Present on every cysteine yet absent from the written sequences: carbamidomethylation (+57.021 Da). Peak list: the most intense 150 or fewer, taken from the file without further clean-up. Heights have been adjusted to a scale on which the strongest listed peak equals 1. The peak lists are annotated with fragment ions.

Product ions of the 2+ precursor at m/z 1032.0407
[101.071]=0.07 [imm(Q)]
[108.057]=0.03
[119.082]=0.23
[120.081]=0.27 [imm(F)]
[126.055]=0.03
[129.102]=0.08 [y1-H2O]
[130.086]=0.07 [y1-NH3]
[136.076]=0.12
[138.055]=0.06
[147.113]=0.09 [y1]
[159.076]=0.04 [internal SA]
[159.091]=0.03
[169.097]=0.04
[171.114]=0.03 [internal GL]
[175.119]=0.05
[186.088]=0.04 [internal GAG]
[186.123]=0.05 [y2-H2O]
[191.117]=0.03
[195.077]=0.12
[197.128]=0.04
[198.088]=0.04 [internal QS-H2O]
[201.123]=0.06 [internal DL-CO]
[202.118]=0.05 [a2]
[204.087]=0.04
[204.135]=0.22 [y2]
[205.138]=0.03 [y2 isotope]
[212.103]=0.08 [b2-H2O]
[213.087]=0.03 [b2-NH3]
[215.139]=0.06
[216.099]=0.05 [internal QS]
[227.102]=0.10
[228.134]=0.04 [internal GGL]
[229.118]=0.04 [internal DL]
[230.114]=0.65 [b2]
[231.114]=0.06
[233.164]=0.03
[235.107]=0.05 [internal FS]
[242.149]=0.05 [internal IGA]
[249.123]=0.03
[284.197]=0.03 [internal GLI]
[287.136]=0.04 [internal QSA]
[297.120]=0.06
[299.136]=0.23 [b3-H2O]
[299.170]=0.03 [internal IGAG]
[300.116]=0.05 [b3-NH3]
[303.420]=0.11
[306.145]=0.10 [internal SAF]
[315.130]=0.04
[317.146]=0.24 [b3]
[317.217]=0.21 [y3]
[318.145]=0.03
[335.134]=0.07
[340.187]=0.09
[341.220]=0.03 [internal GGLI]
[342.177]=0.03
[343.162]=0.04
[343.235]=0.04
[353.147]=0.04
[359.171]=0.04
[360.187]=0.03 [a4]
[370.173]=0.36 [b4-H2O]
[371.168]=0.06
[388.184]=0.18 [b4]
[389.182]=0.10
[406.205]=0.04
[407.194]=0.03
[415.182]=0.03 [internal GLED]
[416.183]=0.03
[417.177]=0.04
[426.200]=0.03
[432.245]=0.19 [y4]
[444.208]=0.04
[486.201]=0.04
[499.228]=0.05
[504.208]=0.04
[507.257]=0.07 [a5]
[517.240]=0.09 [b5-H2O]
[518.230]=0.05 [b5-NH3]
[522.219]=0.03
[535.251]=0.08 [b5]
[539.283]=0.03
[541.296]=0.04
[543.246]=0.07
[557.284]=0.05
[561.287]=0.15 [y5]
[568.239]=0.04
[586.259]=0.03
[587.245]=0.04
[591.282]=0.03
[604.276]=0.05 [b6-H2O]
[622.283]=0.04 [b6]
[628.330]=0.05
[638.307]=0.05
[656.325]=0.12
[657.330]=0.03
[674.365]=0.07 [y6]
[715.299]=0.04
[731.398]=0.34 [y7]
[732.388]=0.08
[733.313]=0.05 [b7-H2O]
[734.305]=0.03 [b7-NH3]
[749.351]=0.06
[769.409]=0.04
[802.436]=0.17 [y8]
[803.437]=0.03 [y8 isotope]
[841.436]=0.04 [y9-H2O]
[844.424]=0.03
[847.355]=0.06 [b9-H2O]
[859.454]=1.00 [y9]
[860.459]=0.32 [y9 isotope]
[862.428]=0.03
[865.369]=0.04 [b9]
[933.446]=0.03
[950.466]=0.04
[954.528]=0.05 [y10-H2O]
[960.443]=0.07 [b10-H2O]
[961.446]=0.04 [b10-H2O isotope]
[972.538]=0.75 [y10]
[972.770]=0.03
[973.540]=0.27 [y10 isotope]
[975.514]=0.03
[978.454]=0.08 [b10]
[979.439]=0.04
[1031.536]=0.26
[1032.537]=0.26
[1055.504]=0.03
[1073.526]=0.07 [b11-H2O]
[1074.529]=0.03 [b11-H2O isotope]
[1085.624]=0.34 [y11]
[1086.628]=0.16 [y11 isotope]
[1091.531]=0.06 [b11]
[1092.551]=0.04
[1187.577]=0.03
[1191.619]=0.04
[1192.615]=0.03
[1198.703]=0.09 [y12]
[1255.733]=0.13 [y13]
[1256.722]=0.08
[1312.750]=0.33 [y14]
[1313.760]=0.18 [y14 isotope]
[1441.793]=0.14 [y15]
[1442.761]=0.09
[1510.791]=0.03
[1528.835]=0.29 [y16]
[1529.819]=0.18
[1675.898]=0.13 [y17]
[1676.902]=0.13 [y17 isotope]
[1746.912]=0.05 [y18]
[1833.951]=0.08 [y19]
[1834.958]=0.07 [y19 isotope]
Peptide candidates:
  TQSAFSEGGLIIGAGLEDLGK | 99%
Cleavages seen: 19 of 20
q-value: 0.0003
Measured neutral mass: 2062.067 Da

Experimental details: Digestion: trypsin. The experiment used HCD for fragmentation.